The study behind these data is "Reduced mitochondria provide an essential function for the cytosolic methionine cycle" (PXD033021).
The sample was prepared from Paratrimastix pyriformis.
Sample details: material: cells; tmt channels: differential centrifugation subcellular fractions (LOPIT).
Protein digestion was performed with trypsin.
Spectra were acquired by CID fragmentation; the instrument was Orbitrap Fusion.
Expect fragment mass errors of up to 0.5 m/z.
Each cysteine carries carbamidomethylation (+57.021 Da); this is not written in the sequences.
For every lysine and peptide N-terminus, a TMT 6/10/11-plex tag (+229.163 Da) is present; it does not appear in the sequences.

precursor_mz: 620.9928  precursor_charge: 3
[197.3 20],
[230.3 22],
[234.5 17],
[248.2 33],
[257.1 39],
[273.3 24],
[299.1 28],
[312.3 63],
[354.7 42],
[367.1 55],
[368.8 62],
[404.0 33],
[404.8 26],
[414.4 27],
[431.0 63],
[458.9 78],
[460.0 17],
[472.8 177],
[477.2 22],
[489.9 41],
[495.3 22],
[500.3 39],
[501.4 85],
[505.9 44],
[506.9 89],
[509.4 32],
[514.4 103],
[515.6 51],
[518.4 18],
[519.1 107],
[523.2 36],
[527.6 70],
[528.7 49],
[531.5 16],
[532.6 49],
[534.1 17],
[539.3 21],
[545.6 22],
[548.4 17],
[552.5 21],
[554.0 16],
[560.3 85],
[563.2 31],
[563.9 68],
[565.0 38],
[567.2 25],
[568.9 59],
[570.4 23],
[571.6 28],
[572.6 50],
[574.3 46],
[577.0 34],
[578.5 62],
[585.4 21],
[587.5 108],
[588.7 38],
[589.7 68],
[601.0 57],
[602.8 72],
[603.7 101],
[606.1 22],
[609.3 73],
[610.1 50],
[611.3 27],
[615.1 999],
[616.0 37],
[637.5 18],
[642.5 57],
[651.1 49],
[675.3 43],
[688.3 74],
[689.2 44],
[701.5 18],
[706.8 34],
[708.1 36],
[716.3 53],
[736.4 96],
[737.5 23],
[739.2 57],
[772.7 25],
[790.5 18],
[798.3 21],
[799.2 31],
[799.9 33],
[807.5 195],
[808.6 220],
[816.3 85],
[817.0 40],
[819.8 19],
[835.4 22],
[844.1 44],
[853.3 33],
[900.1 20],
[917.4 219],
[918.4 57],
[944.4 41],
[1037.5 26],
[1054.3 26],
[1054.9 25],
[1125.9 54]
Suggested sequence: HQQIAHTQQENAAR, 99%
Modified residues: only the fixed ones; Molecular formula: C74[13C]4H126N27[15N]O25; Monoisotopic mass: 1859.9553 Da; Matched intensity: 44%; Backbone bonds with an ion: 8 of 13; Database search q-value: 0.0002; From protein: Uncharacterized protein (PAPYR_8292, A0ABQ8UF24); Neutral mass: 1859.957 Da; Order not fixed by the main ion series: H1-Q2, Q3-I4, E10-A12, A13-R14
Fragment annotation: y5 = 560.3 | y6 = 688.3 | y7 = 816.3 | y8 = 917.4 | b2 = 495.3 | b4 = 736.4 | b5 = 807.5 | b6 = 944.4 | b6²⁺ = 472.8 | b8²⁺ = 587.5 | b12²⁺ = 808.6 | y3-H2O = 299.1 | b7-H2O²⁺ = 514.4 | p-H2O³⁺ = 615.1 | y6 iso1 = 689.2 | b4 iso1 = 737.5 | y8 iso1 = 918.4